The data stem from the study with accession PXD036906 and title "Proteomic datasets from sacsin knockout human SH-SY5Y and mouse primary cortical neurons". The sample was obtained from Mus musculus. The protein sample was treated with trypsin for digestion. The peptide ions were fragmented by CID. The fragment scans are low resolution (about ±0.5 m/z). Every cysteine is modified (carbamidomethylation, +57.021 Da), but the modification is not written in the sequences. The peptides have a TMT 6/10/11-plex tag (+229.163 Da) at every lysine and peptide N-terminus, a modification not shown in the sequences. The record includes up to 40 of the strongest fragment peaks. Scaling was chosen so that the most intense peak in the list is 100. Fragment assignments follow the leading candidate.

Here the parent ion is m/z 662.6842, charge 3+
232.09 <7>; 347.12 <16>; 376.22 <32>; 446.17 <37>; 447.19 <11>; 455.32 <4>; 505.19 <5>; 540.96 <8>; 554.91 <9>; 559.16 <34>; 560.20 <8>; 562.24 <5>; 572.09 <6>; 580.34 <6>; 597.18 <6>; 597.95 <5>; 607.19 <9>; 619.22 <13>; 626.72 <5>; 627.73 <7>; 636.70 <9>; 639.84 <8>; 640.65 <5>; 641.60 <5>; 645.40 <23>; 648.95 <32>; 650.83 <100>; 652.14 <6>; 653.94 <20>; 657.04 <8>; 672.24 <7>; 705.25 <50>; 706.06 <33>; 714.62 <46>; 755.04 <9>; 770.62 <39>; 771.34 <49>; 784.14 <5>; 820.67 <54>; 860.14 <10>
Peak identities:
y2	232.09
y3	347.12
y4	446.17
y4+i	447.19
b7-H2O^2	554.91
y5	559.16
y5+i	560.20
b8^2	607.19
b9-H2O^2	648.95
y6	672.24
b10-H2O^2	705.25
b10^2	714.62
b11^2	771.34
b12^2	820.67
Best hit: LQEYESFSTILVDGR
Chance of being right: 90%
Modified residues: only the fixed ones | Elemental formula: C86[13C]4H141N20[15N]O29 | Theoretical neutral mass: 1985.0309 Da | Precursor mass error: -0.0 ppm | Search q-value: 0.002 | From protein: Protocadherin-19 (Pcdh19, Q80TF3) | Protein's organism: Mus musculus | Order not fixed by the main ion series: L1-S8, G14-R15